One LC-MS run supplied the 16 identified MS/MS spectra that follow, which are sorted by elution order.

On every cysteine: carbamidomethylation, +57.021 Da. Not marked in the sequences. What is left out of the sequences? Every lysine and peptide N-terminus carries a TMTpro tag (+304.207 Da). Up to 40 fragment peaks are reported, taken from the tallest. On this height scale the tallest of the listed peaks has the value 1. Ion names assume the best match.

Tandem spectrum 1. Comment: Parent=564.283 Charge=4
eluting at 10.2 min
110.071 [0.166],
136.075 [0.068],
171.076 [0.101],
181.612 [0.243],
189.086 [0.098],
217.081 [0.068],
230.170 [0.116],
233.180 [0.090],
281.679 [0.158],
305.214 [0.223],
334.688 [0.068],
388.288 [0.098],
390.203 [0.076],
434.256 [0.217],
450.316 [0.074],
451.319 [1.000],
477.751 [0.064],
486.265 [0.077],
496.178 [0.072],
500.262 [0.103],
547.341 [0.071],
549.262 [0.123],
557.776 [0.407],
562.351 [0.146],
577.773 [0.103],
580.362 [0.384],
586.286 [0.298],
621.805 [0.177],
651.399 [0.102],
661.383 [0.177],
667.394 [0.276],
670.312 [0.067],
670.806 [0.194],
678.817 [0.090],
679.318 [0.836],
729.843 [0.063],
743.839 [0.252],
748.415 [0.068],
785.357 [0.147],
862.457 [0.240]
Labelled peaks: 451.319 -> y(1)+, 679.318 -> b(10)++, 557.776 -> b(7)++, 580.362 -> y(2)+, 586.286 -> b(8)++, 667.394 -> y(3)+, 743.839 -> b(11)++, 862.457 -> b(5)+, 305.214 -> cleaved tag, 434.256 -> b(1)+, 670.806 -> b(10)-NH3++, 621.805 -> b(9)++, 661.383 -> b(3)+, 110.071 -> immonium H, 281.679 -> y(2)-H2O++, 785.357 -> b(12)-H2O++, 562.351 -> y(2)-H2O+, 549.262 -> b(7)-NH3++, 577.773 -> b(8)-NH3++, 500.262 -> b(6)++, 171.076 -> int(TS-H2O), 189.086 -> int(TS), 547.341 -> b(2)+, 217.081 -> int(SE), 748.415 -> b(4)+, 670.312 -> b(10)-H2O++
Match: ELNSNHDGADETSEK
Certainty: firm, 99%
Lower-ranked matches: none in contention
PTMs: only the fixed ones; Formula: C80[13C]14H150N22[15N]4O37; Explained intensity: 82%; Protein match: Isoform 2 of Protein SET (SET, Q01105-2)

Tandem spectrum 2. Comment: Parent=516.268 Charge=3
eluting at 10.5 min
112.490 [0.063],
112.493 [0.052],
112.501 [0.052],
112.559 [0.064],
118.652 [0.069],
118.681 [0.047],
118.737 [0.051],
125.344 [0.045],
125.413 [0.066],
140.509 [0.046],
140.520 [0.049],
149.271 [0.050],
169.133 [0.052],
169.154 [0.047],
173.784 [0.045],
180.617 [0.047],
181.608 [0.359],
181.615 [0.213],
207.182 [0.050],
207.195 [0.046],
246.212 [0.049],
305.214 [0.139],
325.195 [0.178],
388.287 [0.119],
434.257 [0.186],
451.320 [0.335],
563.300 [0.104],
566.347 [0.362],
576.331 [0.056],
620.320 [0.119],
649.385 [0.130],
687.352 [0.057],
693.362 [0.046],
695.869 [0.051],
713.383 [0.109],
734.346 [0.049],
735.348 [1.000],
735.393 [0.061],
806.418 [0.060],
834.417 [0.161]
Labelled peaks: 735.348 -> b(4)+, 566.347 -> y(2)+, 451.320 -> y(1)+, 434.257 -> b(1)+, 834.417 -> b(5)+, 305.214 -> cleaved tag, 649.385 -> y(3)-CH4SO+, 620.320 -> b(3)+, 713.383 -> y(3)+, 563.300 -> b(2)+, 806.418 -> a(5)+
Match: EEGDVM(ox)DK
Certainty: firm, 99%
Lower-ranked matches: none in contention
PTMs: oxidation on M6; Formula: C52[13C]14H109N11[15N]4O24S; Explained intensity: 55%; Protein match: Pumilio homolog 1 (PUM1, Q14671)

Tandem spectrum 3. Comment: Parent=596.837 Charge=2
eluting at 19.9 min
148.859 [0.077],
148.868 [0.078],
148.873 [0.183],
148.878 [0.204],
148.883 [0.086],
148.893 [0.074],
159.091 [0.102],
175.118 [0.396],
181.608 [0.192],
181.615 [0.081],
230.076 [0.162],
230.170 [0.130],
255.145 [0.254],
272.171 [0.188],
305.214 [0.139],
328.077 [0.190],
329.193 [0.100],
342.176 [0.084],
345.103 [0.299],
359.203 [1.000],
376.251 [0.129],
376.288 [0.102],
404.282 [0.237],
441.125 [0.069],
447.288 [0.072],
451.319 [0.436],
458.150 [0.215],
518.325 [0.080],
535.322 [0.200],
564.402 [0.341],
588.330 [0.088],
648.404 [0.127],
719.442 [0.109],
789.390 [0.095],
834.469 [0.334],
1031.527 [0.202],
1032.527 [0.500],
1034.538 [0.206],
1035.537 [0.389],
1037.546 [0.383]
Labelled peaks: 359.203 -> y(3)+, 175.118 -> y(1)+, 834.469 -> b(5)+, 255.145 -> y(2)-NH3+, 404.282 -> b(1)+, 535.322 -> b(2)+, 272.171 -> y(2)+, 305.214 -> cleaved tag, 648.404 -> b(3)+, 719.442 -> b(4)+, 376.288 -> a(1)+, 789.390 -> y(7)+, 342.176 -> y(3)-NH3+
Match: VMLADSPR
Certainty: firm, 99%
Lower-ranked matches: none in contention
PTMs: only the fixed ones; Formula: C45[13C]7H90N12[15N]2O15S; Explained intensity: 39%; Protein match: RNA-binding protein 45 (RBM45, Q8IUH3)

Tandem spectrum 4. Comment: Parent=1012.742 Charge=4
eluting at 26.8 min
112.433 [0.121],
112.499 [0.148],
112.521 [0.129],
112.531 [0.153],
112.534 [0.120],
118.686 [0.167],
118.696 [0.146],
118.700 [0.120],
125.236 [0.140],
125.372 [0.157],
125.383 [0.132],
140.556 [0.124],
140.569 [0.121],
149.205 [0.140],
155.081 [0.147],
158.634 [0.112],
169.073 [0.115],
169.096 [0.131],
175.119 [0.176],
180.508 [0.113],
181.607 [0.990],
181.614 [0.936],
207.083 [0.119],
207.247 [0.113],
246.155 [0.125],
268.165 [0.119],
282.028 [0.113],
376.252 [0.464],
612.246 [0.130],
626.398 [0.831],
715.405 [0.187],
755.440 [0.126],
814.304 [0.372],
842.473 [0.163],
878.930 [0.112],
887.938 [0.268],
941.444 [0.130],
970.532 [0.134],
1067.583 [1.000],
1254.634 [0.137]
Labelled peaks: 1067.583 -> y(11)+, 626.398 -> y(6)+, 376.252 -> b(1)+, 887.938 -> b(16)++, 715.405 -> b(6)+, 175.119 -> y(1)+, 842.473 -> y(8)+, 155.081 -> int(PG), 1254.634 -> b(11)+, 970.532 -> y(10)+, 169.096 -> int(PA), 612.246 -> int(PPACAD), 755.440 -> y(7)+, 246.155 -> y(2)+, 268.165 -> int(PGL), 878.930 -> b(16)-H2O++
Match: APGGAGPSEPEHPATNPPGAAPPACADSDPGASEPGLLAR
Certainty: good, 90%
Lower-ranked matches: none in contention
PTMs: only the fixed ones; Formula: C166[13C]7H268N48[15N]2O60S; Explained intensity: 46%; Protein match: FYVE, RhoGEF and PH domain-containing protein 1 (FGD1, P98174)

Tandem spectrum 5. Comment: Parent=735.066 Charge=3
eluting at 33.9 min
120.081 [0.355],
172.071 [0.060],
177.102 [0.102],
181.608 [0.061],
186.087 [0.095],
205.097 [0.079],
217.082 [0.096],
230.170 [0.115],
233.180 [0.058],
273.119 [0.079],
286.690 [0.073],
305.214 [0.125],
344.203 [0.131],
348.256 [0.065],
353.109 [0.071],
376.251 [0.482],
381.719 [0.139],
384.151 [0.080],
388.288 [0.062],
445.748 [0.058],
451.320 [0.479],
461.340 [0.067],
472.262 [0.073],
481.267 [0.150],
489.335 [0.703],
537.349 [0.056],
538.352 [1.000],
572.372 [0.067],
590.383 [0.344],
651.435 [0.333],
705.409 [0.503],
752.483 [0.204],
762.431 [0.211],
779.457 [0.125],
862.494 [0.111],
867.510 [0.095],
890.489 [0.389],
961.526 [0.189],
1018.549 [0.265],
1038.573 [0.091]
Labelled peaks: 538.352 -> y(2)+, 489.335 -> b(2)+, 705.409 -> b(4)+, 376.251 -> b(1)+, 451.320 -> y(1)+, 890.489 -> b(6)+, 120.081 -> immonium F, 590.383 -> b(3)+, 651.435 -> y(3)+, 1018.549 -> b(8)+, 762.431 -> b(5)+, 752.483 -> y(4)+, 961.526 -> b(7)+, 305.214 -> cleaved tag, 862.494 -> a(6)+, 177.102 -> int(GF-CO), 217.082 -> int(TD), 186.087 -> int(GQ), 867.510 -> y(5)+, 1038.573 -> y(7)+, 205.097 -> int(GF), 461.340 -> a(2)+, 572.372 -> b(3)-H2O+, 348.256 -> a(1)+, 172.071 -> int(GN)
Match: AITDGQAGFGNDTLSK
Certainty: firm, 99%
Lower-ranked matches: none in contention
PTMs: only the fixed ones; Formula: C83[13C]14H157N21[15N]4O32; Explained intensity: 83%; Protein match: YTH domain-containing family protein 3 (YTHDF3, Q7Z739)

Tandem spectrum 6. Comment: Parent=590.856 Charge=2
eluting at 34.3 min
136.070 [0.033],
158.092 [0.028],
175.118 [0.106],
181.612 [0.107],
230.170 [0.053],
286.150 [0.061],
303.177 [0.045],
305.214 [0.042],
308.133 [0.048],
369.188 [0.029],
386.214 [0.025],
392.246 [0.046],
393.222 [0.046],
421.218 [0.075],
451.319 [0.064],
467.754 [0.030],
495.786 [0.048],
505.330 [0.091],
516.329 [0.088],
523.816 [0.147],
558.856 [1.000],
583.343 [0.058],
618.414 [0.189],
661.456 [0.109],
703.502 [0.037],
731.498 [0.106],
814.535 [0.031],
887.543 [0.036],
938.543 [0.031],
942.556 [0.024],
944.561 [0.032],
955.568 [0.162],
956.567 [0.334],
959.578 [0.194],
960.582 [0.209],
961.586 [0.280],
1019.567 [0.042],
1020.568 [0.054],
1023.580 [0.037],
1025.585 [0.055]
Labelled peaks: 558.856 -> precursor-CH4SO++, 618.414 -> b(3)+, 731.498 -> b(4)+, 175.118 -> y(1)+, 505.330 -> b(2)+, 286.150 -> y(2)-NH3+, 392.246 -> b(1)+, 303.177 -> y(2)+, 305.214 -> cleaved tag, 703.502 -> a(4)+, 814.535 -> b(5)-CH4SO+, 158.092 -> y(1)-NH3+, 386.214 -> y(3)-CH4SO+
Match: SLLLM(ox)QR
Certainty: firm, 99%
Lower-ranked matches: none in contention
PTMs: oxidation on M5; Formula: C45[13C]7H94N12[15N]2O14S; Explained intensity: 43%

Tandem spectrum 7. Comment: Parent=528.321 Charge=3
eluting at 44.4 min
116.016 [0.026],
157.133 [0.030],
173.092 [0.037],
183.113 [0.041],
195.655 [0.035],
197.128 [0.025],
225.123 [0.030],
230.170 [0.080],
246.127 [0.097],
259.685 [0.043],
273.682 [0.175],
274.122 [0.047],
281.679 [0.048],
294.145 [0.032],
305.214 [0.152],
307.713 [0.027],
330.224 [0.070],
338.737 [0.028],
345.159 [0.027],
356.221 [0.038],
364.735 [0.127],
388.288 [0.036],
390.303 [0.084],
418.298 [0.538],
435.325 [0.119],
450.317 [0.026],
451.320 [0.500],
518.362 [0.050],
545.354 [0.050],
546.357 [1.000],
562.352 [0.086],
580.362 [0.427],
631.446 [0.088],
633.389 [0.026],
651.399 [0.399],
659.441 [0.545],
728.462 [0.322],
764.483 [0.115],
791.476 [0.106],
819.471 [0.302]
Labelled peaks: 546.357 -> b(2)+, 659.441 -> b(3)+, 418.298 -> b(1)+, 451.320 -> y(1)+, 580.362 -> y(2)+, 651.399 -> y(3)+, 819.471 -> b(4)+, 305.214 -> cleaved tag, 764.483 -> y(4)+, 791.476 -> a(4)+, 246.127 -> int(LC-CO), 631.446 -> a(3)+, 562.352 -> y(2)-H2O+, 390.303 -> a(1)+, 518.362 -> a(2)+, 281.679 -> y(2)-H2O++, 274.122 -> int(LC), 345.159 -> int(CLA), 633.389 -> y(3)-H2O+
Match: LQLCLAEK
Certainty: firm, 99%
Lower-ranked matches: none in contention
PTMs: only the fixed ones; Formula: C58[13C]14H125N13[15N]4O19S; Explained intensity: 77%; Protein match: Tax1-binding protein 1 (TAX1BP1, Q86VP1)

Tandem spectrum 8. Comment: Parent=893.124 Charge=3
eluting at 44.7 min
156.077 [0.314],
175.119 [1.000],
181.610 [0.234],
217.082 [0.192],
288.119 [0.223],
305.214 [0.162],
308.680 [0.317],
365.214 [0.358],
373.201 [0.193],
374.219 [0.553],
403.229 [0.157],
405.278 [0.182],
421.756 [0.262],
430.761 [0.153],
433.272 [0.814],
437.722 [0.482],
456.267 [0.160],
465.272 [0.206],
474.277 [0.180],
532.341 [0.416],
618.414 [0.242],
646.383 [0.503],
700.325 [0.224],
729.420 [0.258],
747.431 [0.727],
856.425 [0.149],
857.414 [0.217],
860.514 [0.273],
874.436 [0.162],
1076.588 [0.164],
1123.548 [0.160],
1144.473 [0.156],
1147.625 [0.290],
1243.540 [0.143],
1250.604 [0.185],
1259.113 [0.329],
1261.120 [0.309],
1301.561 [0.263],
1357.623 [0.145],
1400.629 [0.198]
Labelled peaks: 175.119 -> y(1)+, 433.272 -> b(1)+, 747.431 -> b(4)+, 646.383 -> b(3)+, 437.722 -> y(7)++, 532.341 -> b(2)+, 308.680 -> y(5)++, 1147.625 -> b(8)+, 860.514 -> b(5)+, 1301.561 -> y(11)-NH3+, 729.420 -> b(4)-H2O+, 700.325 -> y(12)-H2O++, 288.119 -> int(SEA), 857.414 -> y(7)-NH3+, 1400.629 -> y(12)-NH3+, 373.201 -> y(6)++, 217.082 -> int(SE), 405.278 -> a(1)+, 1076.588 -> b(7)+, 874.436 -> y(7)+, 305.214 -> cleaved tag, 403.229 -> y(3)+, 856.425 -> y(7)-H2O+
Match: QVNTISEAIVAEEDEEGRLDR
Certainty: firm, 99%
Lower-ranked matches: none in contention
PTMs: only the fixed ones; Formula: C105[13C]7H186N30[15N]2O43; Explained intensity: 65%; Protein match: Zinc finger protein 830 (ZNF830, Q96NB3)

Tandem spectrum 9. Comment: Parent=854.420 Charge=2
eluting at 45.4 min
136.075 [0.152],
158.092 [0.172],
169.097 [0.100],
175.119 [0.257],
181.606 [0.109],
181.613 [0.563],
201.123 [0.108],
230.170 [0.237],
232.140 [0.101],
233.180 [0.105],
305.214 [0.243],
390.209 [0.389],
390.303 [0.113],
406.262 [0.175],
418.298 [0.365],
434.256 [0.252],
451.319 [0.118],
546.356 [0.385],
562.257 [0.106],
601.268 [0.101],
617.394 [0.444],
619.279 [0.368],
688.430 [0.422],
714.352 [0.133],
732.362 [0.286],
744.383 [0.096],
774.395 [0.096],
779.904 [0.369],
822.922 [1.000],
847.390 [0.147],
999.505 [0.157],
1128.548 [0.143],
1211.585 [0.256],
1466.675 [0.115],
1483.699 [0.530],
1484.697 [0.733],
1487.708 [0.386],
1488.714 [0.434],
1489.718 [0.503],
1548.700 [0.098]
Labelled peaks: 175.119 -> y(1)+, 434.256 -> b(1)+, 305.214 -> cleaved tag, 406.262 -> a(1)+, 158.092 -> y(1)-NH3+, 136.075 -> immonium Y, 232.140 -> y(2)+, 774.395 -> b(4)-CH4SO+
Match: EM(ox)EQLFSQYGR
Certainty: good, 90%
Lower-ranked matches: none in contention
PTMs: oxidation on M2; Formula: C68[13C]7H115N17[15N]2O24S; Explained intensity: 13%; Protein match: ELAV-like protein 3 (ELAVL3, Q14576)

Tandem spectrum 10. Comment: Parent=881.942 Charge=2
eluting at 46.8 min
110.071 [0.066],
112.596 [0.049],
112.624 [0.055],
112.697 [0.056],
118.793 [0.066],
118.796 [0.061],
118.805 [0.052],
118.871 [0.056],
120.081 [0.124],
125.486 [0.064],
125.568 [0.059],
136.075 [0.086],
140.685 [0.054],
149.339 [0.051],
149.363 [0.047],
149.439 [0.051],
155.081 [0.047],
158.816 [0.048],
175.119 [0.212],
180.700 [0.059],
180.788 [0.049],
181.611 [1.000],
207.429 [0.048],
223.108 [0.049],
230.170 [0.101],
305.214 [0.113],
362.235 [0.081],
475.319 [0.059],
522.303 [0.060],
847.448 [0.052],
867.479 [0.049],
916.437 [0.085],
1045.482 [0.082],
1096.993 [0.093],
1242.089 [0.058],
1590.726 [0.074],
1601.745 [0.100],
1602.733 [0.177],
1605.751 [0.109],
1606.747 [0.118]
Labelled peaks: 175.119 -> y(1)+, 120.081 -> immonium F, 305.214 -> cleaved tag, 916.437 -> y(7)+, 1045.482 -> y(8)+, 362.235 -> b(1)+, 522.303 -> y(4)+, 475.319 -> b(2)+, 847.448 -> b(5)+
Match: GINEESCFSFLR
Certainty: firm, 99%
Lower-ranked matches: none in contention
PTMs: only the fixed ones; Formula: C71[13C]7H120N18[15N]2O24S; Explained intensity: 22%; Protein match: Chromatin-remodeling ATPase INO80 (INO80, Q9ULG1)

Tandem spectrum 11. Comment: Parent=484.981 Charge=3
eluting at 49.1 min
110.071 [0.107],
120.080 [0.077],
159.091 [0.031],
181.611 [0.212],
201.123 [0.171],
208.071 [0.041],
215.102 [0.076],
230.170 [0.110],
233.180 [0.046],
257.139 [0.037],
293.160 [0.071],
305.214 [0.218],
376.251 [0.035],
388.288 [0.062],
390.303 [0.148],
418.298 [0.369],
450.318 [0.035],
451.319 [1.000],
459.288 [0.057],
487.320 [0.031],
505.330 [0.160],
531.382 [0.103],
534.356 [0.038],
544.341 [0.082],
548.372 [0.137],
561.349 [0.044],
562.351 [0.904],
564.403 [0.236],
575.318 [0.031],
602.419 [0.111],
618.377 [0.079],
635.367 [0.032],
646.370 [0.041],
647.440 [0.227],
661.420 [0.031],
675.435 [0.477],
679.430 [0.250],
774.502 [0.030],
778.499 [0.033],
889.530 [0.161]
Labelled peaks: 451.319 -> y(1)+, 562.351 -> b(3)+, 675.435 -> b(4)+, 418.298 -> b(1)+, 679.430 -> y(3)+, 564.403 -> y(2)+, 647.440 -> a(4)+, 305.214 -> cleaved tag, 889.530 -> b(6)+, 505.330 -> b(2)+, 390.303 -> a(1)+, 544.341 -> b(3)-H2O+, 215.102 -> int(VD), 534.356 -> a(3)+, 778.499 -> y(4)+, 661.420 -> y(3)-H2O+, 487.320 -> b(2)-H2O+, 774.502 -> b(5)+
Match: LSGIVDIK
Certainty: firm, 99%
Lower-ranked matches: none in contention
PTMs: only the fixed ones; Formula: C54[13C]14H119N11[15N]4O18; Explained intensity: 73%; Protein match: Tudor domain-containing protein 3 (TDRD3, Q9H7E2)

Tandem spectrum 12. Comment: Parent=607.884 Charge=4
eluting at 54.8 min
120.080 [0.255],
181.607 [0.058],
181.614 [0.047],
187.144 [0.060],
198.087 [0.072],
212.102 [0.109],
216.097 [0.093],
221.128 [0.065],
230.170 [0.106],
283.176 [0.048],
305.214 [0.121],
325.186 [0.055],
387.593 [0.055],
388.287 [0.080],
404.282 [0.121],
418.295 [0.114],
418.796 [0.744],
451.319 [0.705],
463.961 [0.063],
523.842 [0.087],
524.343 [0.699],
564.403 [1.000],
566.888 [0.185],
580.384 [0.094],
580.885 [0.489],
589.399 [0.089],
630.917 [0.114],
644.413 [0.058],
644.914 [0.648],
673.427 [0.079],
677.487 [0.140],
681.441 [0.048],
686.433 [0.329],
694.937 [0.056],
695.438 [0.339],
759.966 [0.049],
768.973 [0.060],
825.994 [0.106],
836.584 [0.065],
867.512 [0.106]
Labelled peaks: 564.403 -> y(2)+, 418.796 -> b(2)++, 451.319 -> y(1)+, 524.343 -> b(4)++, 644.914 -> b(6)++, 580.885 -> b(5)++, 695.438 -> b(7)++, 686.433 -> b(7)-H2O++, 120.080 -> immonium F, 677.487 -> y(3)+, 404.282 -> b(1)+, 305.214 -> cleaved tag, 212.102 -> int(PN), 867.512 -> b(10)-H2O++, 825.994 -> b(9)++, 216.097 -> int(NT), 198.087 -> int(NT-H2O), 836.584 -> b(2)+, 768.973 -> b(8)++, 325.186 -> int(PNL), 759.966 -> b(8)-H2O++
Match: VKPNLQTFNTILK
Certainty: firm, 99%
Lower-ranked matches: none in contention
PTMs: only the fixed ones; Formula: C94[13C]21H193N21[15N]6O28; Explained intensity: 81%; Protein match: Small ribosomal subunit protein mS39 (PTCD3, Q96EY7)

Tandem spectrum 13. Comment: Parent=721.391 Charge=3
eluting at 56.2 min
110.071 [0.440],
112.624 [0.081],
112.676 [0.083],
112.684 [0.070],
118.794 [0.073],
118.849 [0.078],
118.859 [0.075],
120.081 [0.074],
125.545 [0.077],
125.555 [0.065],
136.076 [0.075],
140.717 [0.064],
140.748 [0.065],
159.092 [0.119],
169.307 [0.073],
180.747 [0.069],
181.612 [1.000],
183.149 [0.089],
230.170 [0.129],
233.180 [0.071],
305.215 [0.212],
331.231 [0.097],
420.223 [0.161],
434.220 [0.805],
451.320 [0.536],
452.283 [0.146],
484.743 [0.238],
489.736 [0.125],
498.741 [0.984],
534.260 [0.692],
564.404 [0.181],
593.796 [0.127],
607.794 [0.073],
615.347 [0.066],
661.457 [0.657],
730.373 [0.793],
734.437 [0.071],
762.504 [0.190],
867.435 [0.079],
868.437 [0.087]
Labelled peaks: 498.741 -> b(5)++, 434.220 -> b(4)++, 730.373 -> b(3)+, 534.260 -> b(6)++, 661.457 -> y(3)+, 451.320 -> y(1)+, 110.071 -> immonium H, 305.215 -> cleaved tag, 762.504 -> y(4)+, 564.404 -> y(2)+, 452.283 -> b(1)+, 489.736 -> b(5)-H2O++, 159.092 -> immonium W, 331.231 -> y(3)++, 868.437 -> b(4)+ iso1, 867.435 -> b(4)+, 136.076 -> immonium Y, 120.081 -> immonium F, 607.794 -> b(7)++, 615.347 -> b(2)+
Match: FYDHEAFWTPLK
Certainty: firm, 99%
Lower-ranked matches: none in contention
PTMs: only the fixed ones; Formula: C93[13C]14H150N18[15N]4O25; Explained intensity: 70%; Protein match: C2 domain-containing protein 3 (C2CD3, Q4AC94)

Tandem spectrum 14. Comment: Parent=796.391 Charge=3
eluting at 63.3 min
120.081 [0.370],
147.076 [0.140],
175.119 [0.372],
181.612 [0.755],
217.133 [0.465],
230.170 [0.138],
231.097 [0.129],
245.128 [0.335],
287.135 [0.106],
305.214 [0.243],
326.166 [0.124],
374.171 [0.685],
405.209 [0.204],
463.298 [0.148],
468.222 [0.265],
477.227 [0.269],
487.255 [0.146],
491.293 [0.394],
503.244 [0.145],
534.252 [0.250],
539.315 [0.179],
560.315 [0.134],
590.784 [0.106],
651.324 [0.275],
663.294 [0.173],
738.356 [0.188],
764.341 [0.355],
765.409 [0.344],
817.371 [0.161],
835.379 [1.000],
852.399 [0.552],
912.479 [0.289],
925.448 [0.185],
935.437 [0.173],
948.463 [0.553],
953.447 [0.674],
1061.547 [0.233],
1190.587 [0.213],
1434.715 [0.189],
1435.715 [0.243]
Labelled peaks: 835.379 -> y(7)+, 374.171 -> int(PFE), 953.447 -> b(5)+, 948.463 -> y(8)+, 852.399 -> b(4)+, 217.133 -> int(PF-CO), 491.293 -> b(1)+, 175.119 -> y(1)+, 120.081 -> immonium F, 764.341 -> y(6)+, 245.128 -> int(PF), 651.324 -> b(2)+, 534.252 -> y(4)+, 305.214 -> cleaved tag, 1435.715 -> y(12)+ iso1, 1061.547 -> y(9)+, 1190.587 -> y(10)+, 405.209 -> y(3)+, 1434.715 -> y(12)+, 738.356 -> b(3)+, 925.448 -> a(5)+, 663.294 -> y(5)+, 935.437 -> b(5)-H2O+, 817.371 -> y(7)-H2O+, 463.298 -> a(1)+, 487.255 -> int(PFEL), 231.097 -> int(TE), 287.135 -> y(2)-NH3+
Match: WCSNTPFELIATEETER
Certainty: firm, 99%
Lower-ranked matches: none in contention
PTMs: only the fixed ones; Formula: C98[13C]7H160N24[15N]2O35S; Explained intensity: 76%; Protein match: Maturin (MTURN, Q8N3F0)

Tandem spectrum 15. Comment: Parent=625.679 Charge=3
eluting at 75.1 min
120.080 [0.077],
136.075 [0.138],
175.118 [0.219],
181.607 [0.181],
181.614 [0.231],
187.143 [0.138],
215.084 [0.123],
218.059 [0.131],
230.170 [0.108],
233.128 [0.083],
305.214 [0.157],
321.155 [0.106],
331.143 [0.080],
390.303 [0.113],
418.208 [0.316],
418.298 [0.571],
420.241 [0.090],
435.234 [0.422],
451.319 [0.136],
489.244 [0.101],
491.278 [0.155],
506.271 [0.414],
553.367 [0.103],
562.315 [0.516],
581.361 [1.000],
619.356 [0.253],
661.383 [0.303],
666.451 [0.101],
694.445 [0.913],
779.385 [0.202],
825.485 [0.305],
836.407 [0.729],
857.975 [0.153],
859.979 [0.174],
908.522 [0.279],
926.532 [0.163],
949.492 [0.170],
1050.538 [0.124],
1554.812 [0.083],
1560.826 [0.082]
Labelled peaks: 581.361 -> b(2)+, 694.445 -> b(3)+, 836.407 -> y(7)+, 418.298 -> b(1)+, 435.234 -> y(3)+, 506.271 -> y(4)+, 418.208 -> y(3)-NH3+, 825.485 -> b(4)+, 908.522 -> b(5)-H2O+, 619.356 -> y(5)+, 175.118 -> y(1)+, 779.385 -> y(6)+, 949.492 -> y(8)+, 926.532 -> b(5)+, 305.214 -> cleaved tag, 136.075 -> immonium Y, 218.059 -> int(GC), 1050.538 -> y(9)+, 390.303 -> a(1)+, 321.155 -> y(2)-NH3+, 553.367 -> a(2)+, 489.244 -> y(4)-NH3+, 666.451 -> a(3)+, 331.143 -> int(LGC)
Match: LYIMTLGCLAPYR
Certainty: firm, 99%
Lower-ranked matches: none in contention
PTMs: only the fixed ones; Formula: C80[13C]7H140N18[15N]2O21S2; Explained intensity: 73%; Protein match: N-alpha-acetyltransferase 50 (NAA50, Q9GZZ1)

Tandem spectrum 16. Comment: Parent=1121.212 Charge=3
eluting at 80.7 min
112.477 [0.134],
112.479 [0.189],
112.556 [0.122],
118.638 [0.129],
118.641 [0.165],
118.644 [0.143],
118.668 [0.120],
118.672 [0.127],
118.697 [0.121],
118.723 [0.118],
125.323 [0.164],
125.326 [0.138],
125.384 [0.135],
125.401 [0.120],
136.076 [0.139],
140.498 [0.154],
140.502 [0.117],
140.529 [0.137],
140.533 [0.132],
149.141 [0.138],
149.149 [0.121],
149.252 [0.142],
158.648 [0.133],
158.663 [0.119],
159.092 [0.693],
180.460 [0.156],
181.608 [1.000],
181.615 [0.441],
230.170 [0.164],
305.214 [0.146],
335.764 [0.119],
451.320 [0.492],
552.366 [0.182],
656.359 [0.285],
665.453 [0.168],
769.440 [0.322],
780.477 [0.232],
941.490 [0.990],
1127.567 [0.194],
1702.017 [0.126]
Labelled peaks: 941.490 -> b(6)+, 159.092 -> immonium W, 451.320 -> y(1)+, 769.440 -> b(4)+, 656.359 -> b(3)+, 780.477 -> y(4)+, 1127.567 -> b(7)+, 552.366 -> y(2)+, 665.453 -> y(3)+, 305.214 -> cleaved tag, 136.076 -> immonium Y
Match: STYLGDWYSVNWMEDSDVEDLTK
Certainty: good, 90%
Lower-ranked matches: none in contention
PTMs: only the fixed ones; Formula: C138[13C]14H223N29[15N]4O50S; Explained intensity: 43%; Protein match: Legumain (LGMN, Q99538)

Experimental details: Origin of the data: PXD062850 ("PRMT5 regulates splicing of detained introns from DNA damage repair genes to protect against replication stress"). The sample under study is from Homo sapiens. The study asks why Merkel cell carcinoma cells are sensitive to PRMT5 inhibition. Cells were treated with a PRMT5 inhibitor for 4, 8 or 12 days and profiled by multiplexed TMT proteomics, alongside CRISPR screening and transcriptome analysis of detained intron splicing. Urea lysis, reduction and alkylation, chloroform-methanol precipitation, LysC/trypsin digestion, TMT labelling, basic pH reversed-phase fractionation (96 concatenated to 24, 12 analysed), LC-MS/MS on Orbitrap Eclipse. Sample conditions: material: Merkel cell carcinoma cells. Enzyme used for proteolysis: trypsin. Precursors were fragmented using HCD; instrument: Orbitrap Eclipse.